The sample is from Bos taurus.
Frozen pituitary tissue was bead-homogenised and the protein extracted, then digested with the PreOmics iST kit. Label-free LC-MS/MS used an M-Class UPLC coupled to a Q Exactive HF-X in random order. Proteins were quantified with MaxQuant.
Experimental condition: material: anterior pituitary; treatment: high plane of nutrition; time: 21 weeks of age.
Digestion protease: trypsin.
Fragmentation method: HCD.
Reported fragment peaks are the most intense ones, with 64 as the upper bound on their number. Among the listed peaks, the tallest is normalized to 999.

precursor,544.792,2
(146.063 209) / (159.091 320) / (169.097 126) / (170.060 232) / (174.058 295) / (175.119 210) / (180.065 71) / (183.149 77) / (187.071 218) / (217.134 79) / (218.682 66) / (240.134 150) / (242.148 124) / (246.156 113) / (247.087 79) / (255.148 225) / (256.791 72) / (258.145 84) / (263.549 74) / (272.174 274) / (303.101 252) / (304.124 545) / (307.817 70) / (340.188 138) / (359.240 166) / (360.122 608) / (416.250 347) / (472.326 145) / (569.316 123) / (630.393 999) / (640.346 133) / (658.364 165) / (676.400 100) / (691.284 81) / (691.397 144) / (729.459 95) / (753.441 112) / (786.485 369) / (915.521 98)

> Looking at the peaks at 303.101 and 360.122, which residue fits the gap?
The step is 57.021; glycine (G) has residue mass 57.021 and matches it.

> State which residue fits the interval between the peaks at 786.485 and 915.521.
Subtraction gives 129.036, which matches the residue mass of glutamate (E) (129.043).

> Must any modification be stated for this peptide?
Yes - acetylation on the N-terminus.

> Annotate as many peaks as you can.
y1 175.119 | y2 246.156 | y3 359.240 | y4 472.326 | y6 630.393 | y7 729.459 | y8 786.485 | y9 915.521 | b1 174.058 | b2 303.101 | b3 360.122 | a1 146.063 | internal EG 187.071 | internal VSA-H2O 240.134 | internal VSA 258.145

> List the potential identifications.
(+42.01)-MEGVSALLAR, 99%

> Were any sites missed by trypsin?
No missed cleavages.

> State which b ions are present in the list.
b1, b2 and b3.

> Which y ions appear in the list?
y1, y2, y3, y4, y6, y7, y8 and y9.

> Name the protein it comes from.
Transmembrane protein 201 (TMEM201, Q32PF0), residues 1 to 10.